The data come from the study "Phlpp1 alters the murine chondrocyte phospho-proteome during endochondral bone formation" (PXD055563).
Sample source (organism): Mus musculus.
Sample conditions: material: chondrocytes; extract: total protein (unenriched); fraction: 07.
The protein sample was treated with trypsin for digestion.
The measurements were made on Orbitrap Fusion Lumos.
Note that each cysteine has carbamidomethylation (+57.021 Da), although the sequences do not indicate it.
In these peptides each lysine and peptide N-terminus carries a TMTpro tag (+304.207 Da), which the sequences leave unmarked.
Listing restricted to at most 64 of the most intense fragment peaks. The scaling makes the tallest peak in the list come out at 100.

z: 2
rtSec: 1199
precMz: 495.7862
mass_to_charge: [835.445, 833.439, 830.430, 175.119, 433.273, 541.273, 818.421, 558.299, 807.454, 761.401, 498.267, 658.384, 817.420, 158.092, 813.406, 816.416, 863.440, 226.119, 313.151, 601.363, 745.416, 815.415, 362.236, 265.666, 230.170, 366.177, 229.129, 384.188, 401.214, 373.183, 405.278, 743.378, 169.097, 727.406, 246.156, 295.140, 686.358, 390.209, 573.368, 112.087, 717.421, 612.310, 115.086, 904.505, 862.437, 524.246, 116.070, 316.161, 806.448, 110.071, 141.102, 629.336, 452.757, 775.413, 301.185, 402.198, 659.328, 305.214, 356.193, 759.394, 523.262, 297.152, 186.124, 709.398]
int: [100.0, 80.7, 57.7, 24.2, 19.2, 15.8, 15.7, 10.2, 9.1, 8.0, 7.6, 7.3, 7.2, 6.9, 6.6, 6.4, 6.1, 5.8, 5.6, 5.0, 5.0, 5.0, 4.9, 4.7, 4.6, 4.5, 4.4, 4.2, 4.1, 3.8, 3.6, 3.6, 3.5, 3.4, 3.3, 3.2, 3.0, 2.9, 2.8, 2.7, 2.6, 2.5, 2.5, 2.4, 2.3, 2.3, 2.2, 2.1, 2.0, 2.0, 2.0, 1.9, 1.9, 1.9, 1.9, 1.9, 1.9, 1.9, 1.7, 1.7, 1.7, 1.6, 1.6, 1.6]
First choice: GAPAGSAR (99%)
Chemical formula: C35[13C]7H72N12[15N]2O13
Calculated mass: 989.5579 Da
Share of listed intensity explained: 29%
Protein: Isoform 2 of Deoxyuridine 5'-triphosphate nucleotidohydrolase (Dut, Q9CQ43-2)
Position in protein: 35-42
Taxon: Mus musculus
Observed mass: 989.558 Da
Order not shown by the fragments: P3-A4
Interpreted peaks: 112.087 is imm. R-NH3 | 158.092 is y1-NH3+ | 175.119 is y1+ | 226.119 is internal PAG | 229.129 is y2-NH3+ | 246.156 is y2+ | 305.214 is tag ion | 313.151 is internal PAGS | 316.161 is y3-NH3+ | 362.236 is b1+ | 373.183 is y4-NH3+ | 384.188 is internal PAGSA | 390.209 is y4+ | 405.278 is a2+ | 433.273 is b2+ | 541.273 is y6-NH3+ | 558.299 is y6+ | 573.368 is a4+ | 601.363 is b4+ | 612.310 is y7-NH3+ | 629.336 is y7+ | 658.384 is b5+ | 717.421 is a6+ | 727.406 is b6-H2O+ | 745.416 is b6+